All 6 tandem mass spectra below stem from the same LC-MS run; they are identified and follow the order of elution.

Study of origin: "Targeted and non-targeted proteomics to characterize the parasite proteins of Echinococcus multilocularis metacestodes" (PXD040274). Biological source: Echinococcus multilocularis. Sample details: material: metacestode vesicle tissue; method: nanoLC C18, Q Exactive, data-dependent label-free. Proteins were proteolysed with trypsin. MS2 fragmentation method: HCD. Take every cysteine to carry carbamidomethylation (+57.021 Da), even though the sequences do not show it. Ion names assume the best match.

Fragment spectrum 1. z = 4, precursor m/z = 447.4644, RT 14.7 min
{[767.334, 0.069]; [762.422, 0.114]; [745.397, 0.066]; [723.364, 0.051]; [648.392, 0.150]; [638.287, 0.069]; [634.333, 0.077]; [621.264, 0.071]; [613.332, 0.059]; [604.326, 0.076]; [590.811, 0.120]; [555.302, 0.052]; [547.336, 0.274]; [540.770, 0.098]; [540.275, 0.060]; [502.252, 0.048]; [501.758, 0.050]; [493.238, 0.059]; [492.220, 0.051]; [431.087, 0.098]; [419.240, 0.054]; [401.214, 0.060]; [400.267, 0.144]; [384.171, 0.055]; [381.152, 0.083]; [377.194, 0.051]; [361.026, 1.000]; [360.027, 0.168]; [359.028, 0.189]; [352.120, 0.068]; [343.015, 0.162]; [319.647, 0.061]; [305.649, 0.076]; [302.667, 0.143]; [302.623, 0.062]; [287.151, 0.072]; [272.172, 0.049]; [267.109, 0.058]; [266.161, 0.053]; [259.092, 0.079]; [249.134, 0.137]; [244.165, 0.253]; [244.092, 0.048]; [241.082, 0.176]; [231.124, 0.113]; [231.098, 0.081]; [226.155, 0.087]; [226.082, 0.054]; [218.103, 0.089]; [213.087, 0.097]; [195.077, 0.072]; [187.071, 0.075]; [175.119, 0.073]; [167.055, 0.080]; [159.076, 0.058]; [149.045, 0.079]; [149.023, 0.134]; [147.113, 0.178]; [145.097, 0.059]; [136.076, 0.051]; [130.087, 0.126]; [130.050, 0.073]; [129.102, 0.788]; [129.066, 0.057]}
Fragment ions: [(129.10, "y1-H2O+"), (130.09, "y1-NH3+"), (147.11, "y1+"), (218.10, "b4-NH3++"), (226.08, "int(EGG-H2O)"), (226.16, "y2-H2O+"), (244.09, "int(EGG)"), (244.17, "y2+"), (249.13, "b2-NH3+"), (266.16, "b2+"), (319.65, "b6++"), (377.19, "b3-H2O+"), (381.15, "int(HEGG)"), (384.17, "b7++"), (400.27, "y3+"), (492.22, "b5-NH3+"), (501.76, "y8-H2O++"), (502.25, "y8-NH3++"), (547.34, "y4+"), (621.26, "b6-NH3+"), (638.29, "b6+"), (648.39, "y5+"), (745.40, "y6-NH3+"), (762.42, "y6+"), (767.33, "b7+")]
Best candidate: KHEGGEEEENTFRPK
Posterior probability: 99%
Other possibilities: -
Modified residues: none
Molecular formula: C75H115N23O28

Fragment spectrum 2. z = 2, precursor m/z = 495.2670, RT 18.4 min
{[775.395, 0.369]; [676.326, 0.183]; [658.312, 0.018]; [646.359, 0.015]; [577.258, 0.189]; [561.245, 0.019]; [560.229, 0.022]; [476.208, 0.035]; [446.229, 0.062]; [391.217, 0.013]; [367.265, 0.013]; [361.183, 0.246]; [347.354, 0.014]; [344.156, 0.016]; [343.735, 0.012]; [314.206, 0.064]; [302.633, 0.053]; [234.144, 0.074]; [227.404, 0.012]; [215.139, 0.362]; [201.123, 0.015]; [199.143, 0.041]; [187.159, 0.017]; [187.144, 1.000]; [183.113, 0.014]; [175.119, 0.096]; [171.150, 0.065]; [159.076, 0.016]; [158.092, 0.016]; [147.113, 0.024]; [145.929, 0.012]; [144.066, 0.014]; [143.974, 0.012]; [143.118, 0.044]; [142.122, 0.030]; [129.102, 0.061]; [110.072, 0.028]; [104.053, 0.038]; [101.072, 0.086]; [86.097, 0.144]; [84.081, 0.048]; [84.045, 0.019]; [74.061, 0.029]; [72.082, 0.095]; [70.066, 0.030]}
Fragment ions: [(72.08, "immonium V"), (74.06, "a1+"), (84.05, "immonium E-H2O"), (86.10, "immonium L/I"), (158.09, "y1-NH3+"), (171.15, "int(VV-CO)"), (175.12, "y1+"), (183.11, "int(VT-H2O)"), (187.14, "a2+"), (199.14, "int(VV)"), (201.12, "int(VT)"), (215.14, "b2+"), (314.21, "b3+"), (344.16, "y3-NH3+"), (361.18, "y3+"), (476.21, "y4+"), (560.23, "y5-NH3+"), (577.26, "y5+"), (658.31, "y6-H2O+"), (676.33, "y6+"), (775.40, "y7+")]
Best candidate: TIVVTDGER
Posterior probability: 99%
Other possibilities: -
Modified residues: none
Molecular formula: C41H72N12O16

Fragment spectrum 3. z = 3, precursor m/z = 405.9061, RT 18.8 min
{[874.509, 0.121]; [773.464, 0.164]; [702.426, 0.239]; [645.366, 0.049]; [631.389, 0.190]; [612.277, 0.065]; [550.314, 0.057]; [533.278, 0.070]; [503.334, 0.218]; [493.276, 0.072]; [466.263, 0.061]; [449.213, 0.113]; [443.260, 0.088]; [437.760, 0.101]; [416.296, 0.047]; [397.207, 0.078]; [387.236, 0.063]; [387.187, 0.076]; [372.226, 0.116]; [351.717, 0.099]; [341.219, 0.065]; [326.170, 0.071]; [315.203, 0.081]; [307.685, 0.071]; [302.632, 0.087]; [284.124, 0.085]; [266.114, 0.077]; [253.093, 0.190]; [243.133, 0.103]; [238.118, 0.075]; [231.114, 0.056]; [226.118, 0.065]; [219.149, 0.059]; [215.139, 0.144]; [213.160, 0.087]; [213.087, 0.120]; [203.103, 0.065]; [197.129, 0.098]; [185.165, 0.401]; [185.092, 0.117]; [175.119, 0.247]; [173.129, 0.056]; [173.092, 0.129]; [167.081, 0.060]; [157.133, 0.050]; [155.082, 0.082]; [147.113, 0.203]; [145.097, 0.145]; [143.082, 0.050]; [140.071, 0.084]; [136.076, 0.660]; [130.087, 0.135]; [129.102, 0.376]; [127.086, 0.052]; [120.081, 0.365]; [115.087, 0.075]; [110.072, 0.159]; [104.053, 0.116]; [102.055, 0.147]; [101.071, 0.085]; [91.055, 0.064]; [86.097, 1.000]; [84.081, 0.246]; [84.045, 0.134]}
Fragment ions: [(84.05, "immonium E-H2O"), (84.08, "immonium K-NH3"), (86.10, "immonium L/I"), (101.07, "immonium Q"), (102.06, "immonium E"), (129.10, "y1-H2O+"), (130.09, "y1-NH3+"), (147.11, "y1+"), (185.17, "a2+"), (213.16, "b2+"), (307.69, "y5-NH3++"), (351.72, "y6++"), (387.24, "y7++"), (416.30, "y3+"), (437.76, "y8++"), (493.28, "y9-H2O++"), (503.33, "y4+"), (550.31, "y10-NH3++"), (631.39, "y5+"), (702.43, "y6+"), (773.46, "y7+"), (874.51, "y8+")]
Best candidate: VLETAAQSLRK
Posterior probability: 99%
Other possibilities: -
Modified residues: none
Molecular formula: C52H94N16O17
Probably mixed in: DHPVYYAGPAK, 3+, precursor 406.54. Ions: b2+ 253.09, y3+ 315.20, y4+ 372.23, y5+ 443.26, b4+ 449.21, b5+ 612.28

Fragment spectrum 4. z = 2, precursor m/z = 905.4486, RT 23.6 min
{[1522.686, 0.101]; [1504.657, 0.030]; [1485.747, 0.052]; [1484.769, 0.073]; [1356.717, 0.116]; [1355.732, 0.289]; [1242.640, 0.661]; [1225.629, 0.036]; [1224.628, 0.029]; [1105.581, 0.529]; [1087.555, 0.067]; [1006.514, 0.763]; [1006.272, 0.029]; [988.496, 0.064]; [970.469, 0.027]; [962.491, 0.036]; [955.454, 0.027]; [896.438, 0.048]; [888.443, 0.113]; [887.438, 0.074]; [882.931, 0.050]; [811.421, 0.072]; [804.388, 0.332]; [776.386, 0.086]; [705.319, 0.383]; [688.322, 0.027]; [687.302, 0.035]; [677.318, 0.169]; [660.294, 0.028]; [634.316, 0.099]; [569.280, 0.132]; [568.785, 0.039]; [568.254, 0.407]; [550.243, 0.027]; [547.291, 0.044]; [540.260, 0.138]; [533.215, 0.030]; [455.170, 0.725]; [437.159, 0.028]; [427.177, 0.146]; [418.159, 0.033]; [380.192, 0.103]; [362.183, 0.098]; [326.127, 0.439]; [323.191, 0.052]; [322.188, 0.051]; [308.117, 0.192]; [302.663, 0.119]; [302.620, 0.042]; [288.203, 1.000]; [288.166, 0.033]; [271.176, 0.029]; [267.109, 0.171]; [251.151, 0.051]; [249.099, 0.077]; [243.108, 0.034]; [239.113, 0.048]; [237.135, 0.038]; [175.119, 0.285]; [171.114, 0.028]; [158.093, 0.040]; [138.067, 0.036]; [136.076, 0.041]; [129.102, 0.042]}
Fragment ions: [(158.09, "y1-NH3+"), (171.11, "int(VA)"), (175.12, "y1+"), (237.14, "int(HV)"), (239.11, "int(HE-CO)"), (249.10, "int(HE-H2O)"), (251.15, "int(LH)"), (267.11, "int(HE)"), (271.18, "y2-NH3+"), (288.20, "y2+"), (308.12, "b3-H2O+"), (326.13, "b3+"), (362.18, "int(HEL-H2O)"), (380.19, "int(HEL)"), (427.18, "a4+"), (437.16, "b4-H2O+"), (455.17, "b4+"), (540.26, "a5+"), (547.29, "y5+"), (550.24, "b5-H2O+"), (568.25, "b5+"), (634.32, "y6+"), (677.32, "a6+"), (687.30, "b6-H2O+"), (688.32, "y7-NH3+"), (705.32, "b6+"), (776.39, "a7+"), (804.39, "b7+"), (811.42, "y15++"), (888.44, "y9-NH3+"), (896.44, "precursor-H2O++"), (988.50, "y10-H2O+"), (1006.51, "y10+"), (1105.58, "y11+"), (1224.63, "y12-H2O+"), (1225.63, "y12-NH3+"), (1242.64, "y12+"), (1355.73, "y13+"), (1484.77, "y14+"), (1522.69, "b15+")]
Best candidate: GMHELHVTTVASGSDLR
Posterior probability: 99%
Other possibilities: -
Modified residues: none
Molecular formula: C75H124N24O26S

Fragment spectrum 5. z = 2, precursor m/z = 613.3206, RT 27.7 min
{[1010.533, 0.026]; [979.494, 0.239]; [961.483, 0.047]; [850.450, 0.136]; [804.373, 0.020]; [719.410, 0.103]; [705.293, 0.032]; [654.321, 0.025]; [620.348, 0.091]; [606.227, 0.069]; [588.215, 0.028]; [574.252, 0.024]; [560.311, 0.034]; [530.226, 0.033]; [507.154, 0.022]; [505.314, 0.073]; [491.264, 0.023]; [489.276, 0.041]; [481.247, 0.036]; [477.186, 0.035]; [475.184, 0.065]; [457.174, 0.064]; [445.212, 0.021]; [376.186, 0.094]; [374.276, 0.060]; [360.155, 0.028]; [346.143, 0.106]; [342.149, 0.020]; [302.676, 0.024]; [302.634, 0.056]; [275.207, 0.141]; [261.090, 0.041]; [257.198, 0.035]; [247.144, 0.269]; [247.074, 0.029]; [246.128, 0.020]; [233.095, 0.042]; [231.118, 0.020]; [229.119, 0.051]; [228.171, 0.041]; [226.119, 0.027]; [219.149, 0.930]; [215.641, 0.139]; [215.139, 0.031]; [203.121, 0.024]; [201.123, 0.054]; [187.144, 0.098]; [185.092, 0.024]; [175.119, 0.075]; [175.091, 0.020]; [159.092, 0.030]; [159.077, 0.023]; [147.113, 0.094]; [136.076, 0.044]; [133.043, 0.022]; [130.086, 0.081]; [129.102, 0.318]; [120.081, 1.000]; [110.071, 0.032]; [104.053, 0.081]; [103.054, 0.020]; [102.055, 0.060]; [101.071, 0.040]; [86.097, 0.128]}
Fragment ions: [(102.06, "immonium E"), (104.05, "immonium M"), (120.08, "immonium F"), (129.10, "y1-H2O+"), (130.09, "y1-NH3+"), (147.11, "y1+"), (201.12, "int(VE-CO)"), (203.12, "int(MV-CO)"), (219.15, "a2+"), (228.17, "int(VK)"), (229.12, "int(VE)"), (231.12, "int(MV)"), (233.10, "int(EM-CO)"), (247.07, "int(DM)"), (247.14, "b2+"), (257.20, "y2-H2O+"), (261.09, "int(EM)"), (275.21, "y2+"), (346.14, "int(MVD)"), (374.28, "y3+"), (376.19, "b3+"), (445.21, "int(VDMV)"), (475.18, "int(EMVD)"), (477.19, "int(MVDM)"), (481.25, "y8-H2O++"), (505.31, "y4+"), (620.35, "y5+"), (719.41, "y6+"), (850.45, "y7+"), (961.48, "y8-H2O+"), (979.49, "y8+")]
Best candidate: FVEMVDMVKK
Posterior probability: 99%
Other possibilities: -
Modified residues: none
Molecular formula: C55H92N12O15S2

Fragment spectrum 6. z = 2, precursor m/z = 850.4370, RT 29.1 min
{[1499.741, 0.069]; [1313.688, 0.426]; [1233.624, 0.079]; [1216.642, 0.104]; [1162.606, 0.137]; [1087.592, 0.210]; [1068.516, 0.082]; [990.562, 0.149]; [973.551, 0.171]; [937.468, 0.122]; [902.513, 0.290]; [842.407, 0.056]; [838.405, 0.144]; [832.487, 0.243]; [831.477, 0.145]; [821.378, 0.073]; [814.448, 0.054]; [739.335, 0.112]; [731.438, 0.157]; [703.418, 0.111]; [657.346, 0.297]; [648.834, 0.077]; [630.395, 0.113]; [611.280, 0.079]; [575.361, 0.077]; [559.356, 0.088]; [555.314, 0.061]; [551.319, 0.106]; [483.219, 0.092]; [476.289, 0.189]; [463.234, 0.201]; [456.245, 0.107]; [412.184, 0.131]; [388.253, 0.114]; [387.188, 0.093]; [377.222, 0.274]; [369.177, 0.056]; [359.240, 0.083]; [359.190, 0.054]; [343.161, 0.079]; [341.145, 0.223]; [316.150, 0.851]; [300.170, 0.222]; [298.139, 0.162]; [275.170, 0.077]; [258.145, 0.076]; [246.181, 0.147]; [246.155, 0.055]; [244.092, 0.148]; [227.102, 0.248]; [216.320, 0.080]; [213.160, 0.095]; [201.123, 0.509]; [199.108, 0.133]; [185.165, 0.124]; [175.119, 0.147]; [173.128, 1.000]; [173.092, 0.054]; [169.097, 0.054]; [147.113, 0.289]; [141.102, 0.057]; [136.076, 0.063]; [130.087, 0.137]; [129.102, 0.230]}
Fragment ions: [(129.10, "y1-H2O+"), (130.09, "y1-NH3+"), (141.10, "int(AP-CO)"), (147.11, "y1+"), (169.10, "int(AP)"), (173.13, "a2+"), (199.11, "int(PE-CO)"), (201.12, "b2+"), (227.10, "int(PE)"), (244.09, "int(EN)"), (246.18, "y2+"), (298.14, "b3-H2O+"), (316.15, "b3+"), (341.15, "int(PEN)"), (359.19, "a4+"), (369.18, "b4-H2O+"), (377.22, "y3+"), (387.19, "b4+"), (412.18, "int(APEN)"), (476.29, "y4+"), (483.22, "int(PENAA)"), (575.36, "y5+"), (611.28, "int(PENAAQ)"), (648.83, "y12-NH3++"), (657.35, "y12++"), (703.42, "y6+"), (814.45, "y7-NH3+"), (831.48, "y7+"), (902.51, "y8+"), (973.55, "y9+"), (1087.59, "y10+"), (1216.64, "y11+"), (1313.69, "y12+"), (1499.74, "y14+")]
Best candidate: TVDAPENAAQQVVMVK
Posterior probability: 99%
Other possibilities: -
Modified residues: none
Molecular formula: C72H122N20O25S